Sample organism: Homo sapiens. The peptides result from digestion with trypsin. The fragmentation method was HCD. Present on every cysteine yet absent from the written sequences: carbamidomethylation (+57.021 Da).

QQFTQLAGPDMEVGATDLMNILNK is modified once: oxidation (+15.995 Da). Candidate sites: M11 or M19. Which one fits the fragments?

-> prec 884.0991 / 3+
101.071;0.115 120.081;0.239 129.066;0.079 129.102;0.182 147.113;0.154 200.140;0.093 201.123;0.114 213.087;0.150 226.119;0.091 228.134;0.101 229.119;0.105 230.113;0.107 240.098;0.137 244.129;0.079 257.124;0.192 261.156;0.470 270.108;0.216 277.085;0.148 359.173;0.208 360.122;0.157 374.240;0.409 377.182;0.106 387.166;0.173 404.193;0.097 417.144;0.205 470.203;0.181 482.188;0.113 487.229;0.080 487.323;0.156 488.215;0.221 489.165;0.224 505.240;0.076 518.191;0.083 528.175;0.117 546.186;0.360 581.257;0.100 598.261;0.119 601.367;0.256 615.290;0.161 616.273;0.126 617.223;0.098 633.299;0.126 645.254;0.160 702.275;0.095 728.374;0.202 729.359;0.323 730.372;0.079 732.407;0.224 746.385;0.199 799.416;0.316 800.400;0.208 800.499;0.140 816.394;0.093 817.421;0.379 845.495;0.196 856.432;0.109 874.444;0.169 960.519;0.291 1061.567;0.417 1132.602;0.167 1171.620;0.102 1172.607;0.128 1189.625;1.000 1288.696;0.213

The assignment to M11 agrees with y8 at 960.519, y9 at 1061.567 and y11 at 1189.625, while the assignment to M19 does not. M11 is the modified position, so the peptide reads QQFTQLAGPDM[Oxidation]EVGATDLMNILNK.

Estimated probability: 0.99
Peaks accounted for: a1 at 101.071, imm. F at 120.081, int(AG) at 129.066, y1-18 at 129.102, y1 at 147.113, int(NI-28) at 200.140, int(EV-28) at 201.123, int(PD) at 213.087, int(AGP) at 226.119, int(NI) at 228.134, int(EV) at 229.119, int(TQ) at 230.113, b2-17 at 240.098, y2-17 at 244.129, b2 at 257.124, y2 at 261.156, int(GPD) at 270.108, int(M[Oxidation]E) at 277.085, int(LMN) at 359.173, int(PDM[Oxidation]) at 360.122, y3 at 374.240, int(QFT) at 377.182, b3-17 at 387.166, b3 at 404.193, int(GPDM[Oxidation]) at 417.144, b4-18 at 487.229, y4 at 487.323, b4-17 at 488.215, int(PDM[Oxidation]E) at 489.165, b4 at 505.240, y5 at 601.367, b5-18 at 615.290, b5-17 at 616.273, b5 at 633.299, int(PDM[Oxidation]EVG) at 645.254, b6-18 at 728.374, b6-17 at 729.359, y6 at 732.407, b6 at 746.385, b7-18 at 799.416, b7-17 at 800.400, b7 at 817.421, y7 at 845.495, b8-18 at 856.432, b8 at 874.444, y8 at 960.519, y9 at 1061.567, y10 at 1132.602, y11-18 at 1171.620, y11-17 at 1172.607, y11 at 1189.625, y12 at 1288.696